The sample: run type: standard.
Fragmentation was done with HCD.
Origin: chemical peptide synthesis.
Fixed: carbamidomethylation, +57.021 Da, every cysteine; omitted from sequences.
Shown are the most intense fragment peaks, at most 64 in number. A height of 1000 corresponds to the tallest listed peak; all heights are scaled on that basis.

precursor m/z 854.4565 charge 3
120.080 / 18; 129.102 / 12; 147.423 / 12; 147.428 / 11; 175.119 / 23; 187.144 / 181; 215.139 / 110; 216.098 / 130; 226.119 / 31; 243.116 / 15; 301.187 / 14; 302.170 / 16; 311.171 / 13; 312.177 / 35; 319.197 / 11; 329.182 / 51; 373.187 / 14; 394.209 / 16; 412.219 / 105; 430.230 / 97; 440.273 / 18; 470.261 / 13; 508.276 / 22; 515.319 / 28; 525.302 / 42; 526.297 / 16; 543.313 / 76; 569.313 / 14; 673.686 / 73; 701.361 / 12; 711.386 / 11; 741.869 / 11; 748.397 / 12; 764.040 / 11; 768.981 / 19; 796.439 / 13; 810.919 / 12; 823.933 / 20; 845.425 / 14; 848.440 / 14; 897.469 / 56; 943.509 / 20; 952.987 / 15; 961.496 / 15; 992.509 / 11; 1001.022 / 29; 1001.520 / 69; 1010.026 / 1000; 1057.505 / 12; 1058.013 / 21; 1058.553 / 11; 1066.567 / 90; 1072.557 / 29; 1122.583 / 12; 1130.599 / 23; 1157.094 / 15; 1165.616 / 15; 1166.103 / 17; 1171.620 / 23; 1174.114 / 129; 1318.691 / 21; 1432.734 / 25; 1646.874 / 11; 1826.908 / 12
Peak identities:
* 175.119 = y_1 +R
* 312.177 = y_2 +H
* 440.273 = y_3 +K
* 569.313 = y_4 +E
* 796.439 = y_6 +NL
* 943.509 = y_7 +F
* 1072.557 = y_8 +E
* 1171.620 = y_9 +V
* 1318.691 = y_10 +F
* 1432.734 = y_11 +N
* 1646.874 = y_13 +TL
* 823.933 = y_13++
* 897.469 = y_14++ +F
* 961.496 = y_15++ +Q
* 1010.026 = y_16++ +P
* 1066.567 = y_17++ +I
* 1130.599 = y_18++ +Q
* 1174.114 = y_19++ +S
* 215.139 = b_2 +TI
* 302.170 = b_3 +S
* 430.230 = b_4 +Q
* 543.313 = b_5 +I
* 952.987 = y_15-NH3++
* 1001.022 = y_16-H2O++
* 1001.520 = y_16-NH3++
* 412.219 = b_4-H2O
* 525.302 = b_5-H2O
* 187.144 = a_2
* 515.319 = a_5
* 216.098 = int SQ
* 226.119 = int PQ
* 311.171 = int ISQ-H2O
* 329.182 = int ISQ
* 373.187 = int PQF
* 701.361 = int PQFTLN
* 120.080 = imm. F
First choice: TISQIPQFTLNFVEFNLEKHR - 99%
Mods: none; Formula: C118H181N31O33; Intensity explained: 85%; Precursor neutral mass: 2560.348 Da; Stretches of unproven order: T1-I2, T9-L10, N16-L17